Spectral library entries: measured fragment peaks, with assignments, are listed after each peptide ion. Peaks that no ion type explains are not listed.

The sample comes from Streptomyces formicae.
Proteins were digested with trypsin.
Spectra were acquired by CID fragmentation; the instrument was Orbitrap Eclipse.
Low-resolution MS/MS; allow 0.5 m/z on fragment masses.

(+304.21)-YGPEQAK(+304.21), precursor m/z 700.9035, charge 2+
440.3 19 (a1), 451.3 29 (y1), 468.2 73 (b1), 469.2 4 (b1 M+1), 522.4 22 (y2), 525.3 25 (b2), 633.3 7 (y3-NH3), 650.5 27 (y3), 691.9 30 (precursor-H2O++), 751.4 29 (b4),
752.4 4 (b4 M+1), 876.5 32 (y5), 877.5 5 (y5 M+1), 879.5 24 (b5), 880.5 4 (b5 M+1), 922.5 4 (a6), 933.6 100 (y6), 934.5 20 (y6 M+1), 950.5 28 (b6), 951.4 5 (b6 M+1)
Estimated confidence: near certain, 99%

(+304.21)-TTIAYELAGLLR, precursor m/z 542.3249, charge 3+
175.1 2 (y1), 288.2 12 (y2), 401.3 10 (y3), 402.2 2 (y3 M+1), 427.7 20 (b5++), 458.3 87 (y4), 459.3 14 (y4 M+1), 467.8 8 (y8++), 492.3 50 (b6++), 529.3 33 (y5),
530.3 8 (y5 M+1), 548.8 30 (b7++), 584.4 100 (b8++), 612.8 22 (b9++), 620.4 7 (b3), 621.3 2 (b3 M+1), 642.4 16 (y6), 643.4 3 (y6 M+1), 669.4 21 (b10++), 691.4 18 (b4),
692.5 3 (b4 M+1), 725.9 17 (b11++), 771.5 7 (y7), 772.5 1 (y7 M+1), 854.5 3 (b5), 934.6 2 (y8), 935.5 1 (y8 M+1), 983.5 10 (b6), 984.5 3 (b6 M+1)
Estimated confidence: near certain, 99%

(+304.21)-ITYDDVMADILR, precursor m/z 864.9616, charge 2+
390.3 12 (a1), 401.3 45 (y3), 418.3 41 (b1), 516.3 8 (y4), 519.2 12 (b2), 605.7 7 (y10++), 682.4 14 (b3), 718.4 8 (y6), 797.4 64 (b4), 817.5 100 (y7),
818.4 15 (y7 M+1), 856.0 19 (precursor-H2O++), 912.4 87 (b5), 913.3 7 (b5 M+1), 932.5 70 (y8), 933.5 12 (y8 M+1), 1011.5 32 (b6), 1047.5 26 (y9), 1210.5 26 (y10), 1213.6 11 (b8),
1311.6 99 (y11), 1312.6 31 (y11 M+1), 1328.6 87 (b9), 1329.6 16 (b9 M+1), 1441.7 13 (b10), 1554.8 20 (b11), 1555.7 10 (b11 M+1)
Estimated confidence: near certain, 99%

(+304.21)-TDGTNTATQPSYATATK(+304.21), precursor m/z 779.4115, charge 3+
451.3 46 (y1), 452.3 5 (y1 M+1), 483.3 9 (b7++), 524.8 15 (b8-H2O++), 533.8 14 (b8++), 552.4 99 (y2), 553.4 13 (y2 M+1), 562.9 24 (y8-H2O++), 572.0 37 (y8++), 588.8 18 (b9-H2O++),
597.8 10 (b9++), 605.5 7 (y3-H2O), 623.4 22 (y3), 706.4 10 (y4-H2O), 724.5 22 (y4), 725.4 6 (y4 M+1), 795.5 13 (y5), 807.1 33 (b13++), 848.4 12 (b14-H2O++), 857.4 14 (b14++),
883.9 100 (b15-H2O++), 892.9 15 (b15++), 934.5 9 (b16-H2O++), 943.4 38 (b16++), 965.5 15 (b7), 1066.6 11 (b8), 1124.6 18 (y8-H2O), 1142.7 31 (y8), 1143.6 11 (y8 M+1), 1194.6 93 (b9),
1195.6 31 (b9 M+1)
Estimated confidence: near certain, 99%

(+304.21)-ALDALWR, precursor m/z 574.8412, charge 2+
175.1 3 (y1), 344.1 3 (y2-NH3), 376.3 5 (b1), 528.3 6 (y4-NH3), 545.3 100 (y4), 565.9 18 (precursor-H2O++), 586.3 3 (b3-H2O), 604.4 88 (b3), 605.2 4 (b3 M+1), 675.3 8 (b4),
773.4 5 (y6), 788.5 23 (b5), 789.3 2 (b5 M+1), 974.5 9 (b6)
Estimated confidence: near certain, 99%